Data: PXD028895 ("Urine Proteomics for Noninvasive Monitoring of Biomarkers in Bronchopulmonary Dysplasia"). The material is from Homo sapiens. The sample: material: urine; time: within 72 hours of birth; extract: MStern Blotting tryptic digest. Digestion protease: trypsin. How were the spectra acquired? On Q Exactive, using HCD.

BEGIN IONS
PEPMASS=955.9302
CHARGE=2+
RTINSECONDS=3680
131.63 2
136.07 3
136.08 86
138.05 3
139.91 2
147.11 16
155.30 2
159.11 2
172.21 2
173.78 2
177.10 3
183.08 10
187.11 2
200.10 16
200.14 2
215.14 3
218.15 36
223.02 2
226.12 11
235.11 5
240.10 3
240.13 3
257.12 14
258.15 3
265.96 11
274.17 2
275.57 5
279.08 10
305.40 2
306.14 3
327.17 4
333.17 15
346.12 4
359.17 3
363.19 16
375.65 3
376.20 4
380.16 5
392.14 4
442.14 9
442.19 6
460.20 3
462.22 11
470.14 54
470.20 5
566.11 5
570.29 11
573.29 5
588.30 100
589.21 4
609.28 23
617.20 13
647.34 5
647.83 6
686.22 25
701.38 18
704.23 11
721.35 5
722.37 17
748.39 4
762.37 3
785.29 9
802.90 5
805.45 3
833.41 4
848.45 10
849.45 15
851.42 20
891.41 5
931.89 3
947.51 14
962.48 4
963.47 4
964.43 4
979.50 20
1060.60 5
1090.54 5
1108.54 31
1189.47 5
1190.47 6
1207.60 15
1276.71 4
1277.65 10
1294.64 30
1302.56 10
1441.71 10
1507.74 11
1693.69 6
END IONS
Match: C(+39.99)YYFSVEKEIFEDAK
ID confidence: likely
Also possible: none
Precursor neutral mass: 1909.846 Da
Ion assignments:
mz,ion
136.08,immonium Y
147.11,y1
159.11,internal-SV-CO
187.11,internal-SV
200.14,y2-H2O
218.15,y2
235.11,internal-FS
279.08,a2
333.17,y3
392.14,internal-FED
442.14,a3
462.22,y4
470.14,b3
609.28,y5
617.20,b4
647.83,y11++
686.22,b5-H2O
704.23,b5
721.35,y12++
722.37,y6
785.29,b6-H2O
802.90,y13++
833.41,y7-H2O
851.42,y7
962.48,y8-NH3
979.50,y8
1090.54,y9-H2O
1108.54,y9
1189.47,b9
1190.47,b9 iso1
1207.60,y10
1294.64,y11
1302.56,b10
1441.71,y12
1693.69,b13